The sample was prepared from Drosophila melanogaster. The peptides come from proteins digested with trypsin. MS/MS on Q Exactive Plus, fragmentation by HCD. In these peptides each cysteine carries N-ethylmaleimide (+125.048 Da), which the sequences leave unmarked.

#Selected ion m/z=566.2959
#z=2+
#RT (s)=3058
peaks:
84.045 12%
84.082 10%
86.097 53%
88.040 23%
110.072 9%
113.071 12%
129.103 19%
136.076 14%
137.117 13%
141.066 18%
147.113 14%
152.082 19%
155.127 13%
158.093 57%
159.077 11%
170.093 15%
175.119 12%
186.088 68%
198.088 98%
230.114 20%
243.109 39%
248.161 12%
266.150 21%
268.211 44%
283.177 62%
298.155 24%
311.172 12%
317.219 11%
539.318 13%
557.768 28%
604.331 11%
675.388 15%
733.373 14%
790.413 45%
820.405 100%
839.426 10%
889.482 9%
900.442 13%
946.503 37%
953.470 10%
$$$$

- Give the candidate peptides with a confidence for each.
  NAGVDGAMVVAK 99%

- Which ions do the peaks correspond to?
  b2 186.088 | a2 158.093 | y8 790.413 | b3 243.109 | y10 946.503 | D immonium 88.040 | y1-H2O 129.103 | y7 675.388 | y1 147.113 | y3 317.219 | K-NH3 immonium 84.082 | y9 889.482

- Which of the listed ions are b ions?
  b2 and b3.

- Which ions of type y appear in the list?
  y1, y3, y7, y8, y9 and y10.

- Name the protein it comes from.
  Heat shock protein 60A (Hsp60A, O02649), residues 478 to 489 (other genes whose proteins hold it: 1).

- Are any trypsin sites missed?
  No missed cleavages.